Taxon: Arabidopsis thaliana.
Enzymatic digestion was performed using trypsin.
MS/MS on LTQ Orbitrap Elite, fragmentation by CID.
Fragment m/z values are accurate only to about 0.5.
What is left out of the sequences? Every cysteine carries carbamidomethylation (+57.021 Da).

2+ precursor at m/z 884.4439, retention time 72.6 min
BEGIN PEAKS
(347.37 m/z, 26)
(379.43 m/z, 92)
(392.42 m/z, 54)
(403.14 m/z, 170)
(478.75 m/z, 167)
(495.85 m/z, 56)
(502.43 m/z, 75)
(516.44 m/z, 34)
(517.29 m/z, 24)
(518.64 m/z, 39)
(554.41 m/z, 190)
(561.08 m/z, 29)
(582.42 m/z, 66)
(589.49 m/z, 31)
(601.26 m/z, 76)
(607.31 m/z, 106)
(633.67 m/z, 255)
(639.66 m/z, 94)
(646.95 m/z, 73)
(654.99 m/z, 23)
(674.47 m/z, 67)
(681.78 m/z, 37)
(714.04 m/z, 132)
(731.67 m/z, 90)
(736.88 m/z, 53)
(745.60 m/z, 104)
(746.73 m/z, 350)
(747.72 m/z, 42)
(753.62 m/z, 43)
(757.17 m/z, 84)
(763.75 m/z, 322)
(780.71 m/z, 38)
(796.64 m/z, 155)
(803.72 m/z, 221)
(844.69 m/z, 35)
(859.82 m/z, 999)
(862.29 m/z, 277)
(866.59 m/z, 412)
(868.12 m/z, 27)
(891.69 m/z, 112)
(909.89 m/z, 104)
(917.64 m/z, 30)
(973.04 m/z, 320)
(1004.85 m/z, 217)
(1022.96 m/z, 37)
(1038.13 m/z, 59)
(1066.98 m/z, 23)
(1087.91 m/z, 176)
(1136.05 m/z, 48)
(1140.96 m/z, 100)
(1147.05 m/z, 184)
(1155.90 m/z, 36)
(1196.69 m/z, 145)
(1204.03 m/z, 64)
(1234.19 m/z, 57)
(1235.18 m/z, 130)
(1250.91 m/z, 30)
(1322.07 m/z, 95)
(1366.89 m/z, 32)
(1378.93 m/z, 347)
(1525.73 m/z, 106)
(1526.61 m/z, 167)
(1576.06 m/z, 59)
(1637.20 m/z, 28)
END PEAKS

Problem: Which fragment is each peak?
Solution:
b5-18: 516.44
y4: 518.64
y5: 633.67
b6: 681.78
y6: 746.73
y6 13C: 747.72
y13^2+: 763.75
b7: 796.64
y7: 859.82
b8-18: 891.69
b8: 909.89
b9-18: 1004.85
b9: 1022.96
y9: 1087.91
b10: 1136.05
b11: 1250.91
y11: 1322.07
y12: 1378.93
b14-18: 1576.06
y14-18: 1637.20

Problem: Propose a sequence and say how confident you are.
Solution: IEFGSFDILLDDEVR [99%]